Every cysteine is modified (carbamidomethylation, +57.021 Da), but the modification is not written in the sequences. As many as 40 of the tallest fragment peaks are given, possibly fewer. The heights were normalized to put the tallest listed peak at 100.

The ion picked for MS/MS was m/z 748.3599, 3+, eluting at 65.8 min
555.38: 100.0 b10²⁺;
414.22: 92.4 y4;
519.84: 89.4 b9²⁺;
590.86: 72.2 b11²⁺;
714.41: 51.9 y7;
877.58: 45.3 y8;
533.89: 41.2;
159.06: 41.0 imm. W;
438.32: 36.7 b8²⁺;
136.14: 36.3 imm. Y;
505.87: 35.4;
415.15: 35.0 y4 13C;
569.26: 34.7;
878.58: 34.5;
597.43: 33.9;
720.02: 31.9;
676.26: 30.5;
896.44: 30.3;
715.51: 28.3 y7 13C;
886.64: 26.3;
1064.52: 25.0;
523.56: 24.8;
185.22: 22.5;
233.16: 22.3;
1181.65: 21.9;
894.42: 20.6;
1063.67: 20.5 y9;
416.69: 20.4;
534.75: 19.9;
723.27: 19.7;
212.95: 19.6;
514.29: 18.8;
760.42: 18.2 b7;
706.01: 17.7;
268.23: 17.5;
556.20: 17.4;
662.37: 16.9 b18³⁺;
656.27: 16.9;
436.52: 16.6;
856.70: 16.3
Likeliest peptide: [Carbamyl]-VGAQHSHDYAAWYSNVPGLK
Match probability: 75%
Other contenders: none of these, probability 25%

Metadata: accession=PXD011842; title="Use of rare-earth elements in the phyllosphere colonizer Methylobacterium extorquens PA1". This one is from Methylorubrum extorquens PA1. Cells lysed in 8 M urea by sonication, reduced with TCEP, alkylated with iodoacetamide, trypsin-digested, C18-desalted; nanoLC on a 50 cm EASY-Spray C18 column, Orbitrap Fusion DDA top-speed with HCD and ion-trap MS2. Experimental condition: strain: PA1; material: bacterial cells. Protein digestion was performed with trypsin. Tandem mass spectra were obtained on Orbitrap Fusion by means of HCD fragmentation. Fragment tolerance: 0.5 m/z.